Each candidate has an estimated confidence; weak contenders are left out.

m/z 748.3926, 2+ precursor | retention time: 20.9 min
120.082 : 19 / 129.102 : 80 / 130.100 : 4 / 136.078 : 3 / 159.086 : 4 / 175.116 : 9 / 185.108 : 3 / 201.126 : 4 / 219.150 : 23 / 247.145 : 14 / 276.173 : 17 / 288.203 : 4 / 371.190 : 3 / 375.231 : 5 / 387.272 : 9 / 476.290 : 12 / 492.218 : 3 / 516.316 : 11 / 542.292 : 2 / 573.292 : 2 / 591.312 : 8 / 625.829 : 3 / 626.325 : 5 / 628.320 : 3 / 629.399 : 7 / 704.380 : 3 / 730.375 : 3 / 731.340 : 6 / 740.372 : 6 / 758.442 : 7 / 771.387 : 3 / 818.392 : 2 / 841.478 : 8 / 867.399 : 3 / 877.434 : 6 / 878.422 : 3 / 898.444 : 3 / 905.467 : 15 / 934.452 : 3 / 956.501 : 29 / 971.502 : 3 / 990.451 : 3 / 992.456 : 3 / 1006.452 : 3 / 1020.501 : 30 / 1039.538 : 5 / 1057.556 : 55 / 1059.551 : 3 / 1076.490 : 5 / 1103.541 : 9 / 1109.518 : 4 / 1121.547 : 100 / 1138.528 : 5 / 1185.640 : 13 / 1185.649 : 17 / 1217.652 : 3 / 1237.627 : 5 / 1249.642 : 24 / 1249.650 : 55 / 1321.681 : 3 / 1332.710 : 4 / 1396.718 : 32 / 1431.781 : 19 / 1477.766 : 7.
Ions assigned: immonium F at 120.08 | y1 at 175.12 | a2 at 219.15 | b2 at 247.15 | internal-FK at 276.17 | y2 at 288.20 | y3 at 387.27 | b4 at 476.29 | y4 at 516.32 | b5-H2O at 573.29 | b5 at 591.31 | y5 at 629.40 | y6 at 758.44 | y7-CH4SO at 841.48 | b7 at 867.40 | y7 at 905.47 | y8-CH4SO at 956.50 | y8 at 1020.50 | y9-CH4SO at 1057.56 | y9-H2O at 1103.54 | b9 at 1109.52 | y9 at 1121.55 | y10-CH4SO at 1185.65 | y10 at 1249.64 | b11 at 1321.68 | y11-CH4SO at 1332.71 | y11 at 1396.72
Peptide call: VFKTDM[+15.9949]ELEVLR
Conf.: 99%
Also possible: -
Mods: oxidation on M6; Formula: C66H110N16O21S; Calculated mass: 1494.7752 Da; Matched intensity: 62%; Backbone bonds with an ion: 11 of 11; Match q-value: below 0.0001

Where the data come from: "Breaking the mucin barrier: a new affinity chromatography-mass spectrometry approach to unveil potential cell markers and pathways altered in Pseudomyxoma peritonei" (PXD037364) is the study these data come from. Organisms in this study: Homo sapiens and Trypanosoma cruzi cruzi. Proteins were cut into peptides with trypsin. Acquisition instrument: TripleTOF 6600.